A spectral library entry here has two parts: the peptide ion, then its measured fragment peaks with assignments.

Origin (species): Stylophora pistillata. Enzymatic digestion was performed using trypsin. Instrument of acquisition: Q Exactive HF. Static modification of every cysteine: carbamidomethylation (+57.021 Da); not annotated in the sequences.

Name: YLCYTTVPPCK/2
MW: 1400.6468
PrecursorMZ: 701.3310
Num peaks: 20
129.10 6 y1-H2O+
133.04 12 imm. C(cam)
136.08 36 imm. Y
175.12 18
249.16 18 a2+
277.15 6 b2+
296.11 6 internal CY-CO
307.14 4 y2+
322.19 19
324.10 4 internal CY
346.18 4
373.15 11
404.19 6 y3+
437.18 6 b3+
501.25 100 y4+
612.26 5
802.41 7 y7+
818.42 4
918.49 4
1125.50 4 y9+
Confidence: 99%